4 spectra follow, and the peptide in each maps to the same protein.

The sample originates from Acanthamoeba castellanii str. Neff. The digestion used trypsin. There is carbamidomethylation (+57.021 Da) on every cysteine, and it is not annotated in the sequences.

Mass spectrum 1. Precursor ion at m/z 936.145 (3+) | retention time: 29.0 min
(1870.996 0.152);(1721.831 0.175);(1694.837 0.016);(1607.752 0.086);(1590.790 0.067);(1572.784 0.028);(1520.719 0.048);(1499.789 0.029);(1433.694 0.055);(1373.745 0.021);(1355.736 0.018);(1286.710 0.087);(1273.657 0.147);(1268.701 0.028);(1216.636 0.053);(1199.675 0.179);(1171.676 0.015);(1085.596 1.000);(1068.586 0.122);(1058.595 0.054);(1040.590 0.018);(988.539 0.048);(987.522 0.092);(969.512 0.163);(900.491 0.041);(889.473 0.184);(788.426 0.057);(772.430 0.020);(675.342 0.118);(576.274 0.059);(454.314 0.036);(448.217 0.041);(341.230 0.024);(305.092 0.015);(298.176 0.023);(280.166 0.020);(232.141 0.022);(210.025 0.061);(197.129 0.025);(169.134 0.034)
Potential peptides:
1. RAIIGSSSQSVLSSCGMPVTIVQSEGR (confident, 99%)
Ions assigned: 169.134: int(PV-CO); 197.129: int(PV); 232.141: y2; 280.166: int(PVT-H2O); 298.176: int(PVT); 305.092: int(SCG); 341.230: b3; 448.217: y4; 454.314: b4; 576.274: y5; 675.342: y6; 772.430: b8; 788.426: y7; 889.473: y8; 900.491: b9; 969.512: b10-H2O; 987.522: b10; 988.539: y9; 1068.586: b11-H2O; 1085.596: y10; 1171.676: a12; 1199.675: b12; 1216.636: y11; 1268.701: b13-H2O; 1273.657: y12; 1286.710: b13; 1355.736: b14-H2O; 1373.745: b14; 1433.694: y13; 1520.719: y14; 1572.784: b16-H2O; 1590.790: b16; 1607.752: y15; 1721.831: b17

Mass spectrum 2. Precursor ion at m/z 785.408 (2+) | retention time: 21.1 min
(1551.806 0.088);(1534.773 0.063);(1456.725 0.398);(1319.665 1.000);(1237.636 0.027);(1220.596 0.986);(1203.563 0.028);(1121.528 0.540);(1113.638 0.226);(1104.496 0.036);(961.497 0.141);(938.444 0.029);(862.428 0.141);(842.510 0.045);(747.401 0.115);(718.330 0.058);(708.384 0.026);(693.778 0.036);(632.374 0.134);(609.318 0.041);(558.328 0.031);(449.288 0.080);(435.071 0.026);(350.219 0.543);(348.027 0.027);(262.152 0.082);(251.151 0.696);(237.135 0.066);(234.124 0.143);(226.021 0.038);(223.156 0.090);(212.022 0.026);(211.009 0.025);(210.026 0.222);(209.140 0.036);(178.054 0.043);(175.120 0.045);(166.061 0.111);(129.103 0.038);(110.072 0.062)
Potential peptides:
1. LHVVCVDDLKESR (confident, 99%)
Ions assigned: 110.072: immonium H; 175.120: y1; 209.140: int(HV-CO); 223.156: a2; 237.135: int(HV); 251.151: b2; 262.152: y2; 350.219: b3; 449.288: b4; 609.318: b5; 632.374: y5; 708.384: b6; 747.401: y6; 862.428: y7; 938.444: b8; 961.497: y8; 1104.496: y9-NH3; 1121.528: y9; 1203.563: y10-NH3; 1220.596: y10; 1319.665: y11; 1456.725: y12

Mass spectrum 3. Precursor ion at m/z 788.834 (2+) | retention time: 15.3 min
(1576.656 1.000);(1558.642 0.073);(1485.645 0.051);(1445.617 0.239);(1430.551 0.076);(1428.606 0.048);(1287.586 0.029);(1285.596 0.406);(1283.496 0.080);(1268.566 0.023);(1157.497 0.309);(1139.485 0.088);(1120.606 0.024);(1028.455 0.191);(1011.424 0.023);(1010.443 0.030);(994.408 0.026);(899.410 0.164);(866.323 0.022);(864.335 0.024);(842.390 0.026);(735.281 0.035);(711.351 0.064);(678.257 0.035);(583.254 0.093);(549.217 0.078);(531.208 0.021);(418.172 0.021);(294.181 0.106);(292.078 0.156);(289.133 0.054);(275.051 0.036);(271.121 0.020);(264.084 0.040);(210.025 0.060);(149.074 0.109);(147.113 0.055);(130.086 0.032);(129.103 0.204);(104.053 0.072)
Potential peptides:
1. MCKEEGMKCEFK (confident, 99%)
Ions assigned: 104.053: immonium M; 129.103: y1-H2O; 130.086: y1-NH3; 147.113: y1; 264.084: a2; 289.133: int(CK); 292.078: b2; 294.181: y2; 531.208: b4-H2O; 549.217: b4; 583.254: y4; 678.257: b5; 711.351: y5; 735.281: b6; 842.390: y6; 866.323: b7; 899.410: y7; 994.408: b8; 1010.443: y8-H2O; 1011.424: y8-NH3; 1028.455: y8; 1139.485: y9-H2O; 1157.497: y9; 1268.566: y10-NH3; 1283.496: b10; 1285.596: y10; 1428.606: y11-NH3; 1430.551: b11; 1445.617: y11; 1576.656: parent

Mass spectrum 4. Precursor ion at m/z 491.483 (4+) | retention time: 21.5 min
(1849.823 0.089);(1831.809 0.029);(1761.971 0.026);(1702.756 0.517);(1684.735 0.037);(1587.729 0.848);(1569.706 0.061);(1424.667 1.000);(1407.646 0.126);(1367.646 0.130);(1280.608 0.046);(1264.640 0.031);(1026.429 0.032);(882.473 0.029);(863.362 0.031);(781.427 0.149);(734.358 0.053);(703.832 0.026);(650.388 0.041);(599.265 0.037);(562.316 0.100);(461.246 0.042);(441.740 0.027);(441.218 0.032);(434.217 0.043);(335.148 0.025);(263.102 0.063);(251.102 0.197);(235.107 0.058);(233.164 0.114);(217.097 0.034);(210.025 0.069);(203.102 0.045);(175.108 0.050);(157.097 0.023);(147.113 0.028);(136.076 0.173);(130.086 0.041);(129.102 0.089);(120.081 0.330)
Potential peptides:
1. IFDYGSNREFGDKVCR (confident, 99%)
Ions assigned: 120.081: immonium F; 136.076: immonium Y; 233.164: a2; 235.107: int(FD-CO); 263.102: int(FD); 335.148: y2; 434.217: y3; 441.218: y7++; 562.316: y4; 703.832: y12-H2O++; 734.358: y6; 1280.608: y10; 1367.646: y11; 1407.646: y12-NH3; 1424.667: y12; 1569.706: y13-H2O; 1587.729: y13; 1684.735: y14-H2O; 1702.756: y14; 1831.809: y15-H2O; 1849.823: y15

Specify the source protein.
Cyst specific protein CSP 21, putative (ACA1_075240, L8HFK9).

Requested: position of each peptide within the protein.
LHVVCVDDLKESR (38-50), MCKEEGMKCEFK (94-105), IFDYGSNREFGDKVCR (106-121), RAIIGSSSQSVLSSCGMPVTIVQSEGR (144-170).

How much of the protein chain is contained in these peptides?
Coverage: 68 of 175 residues, 39%.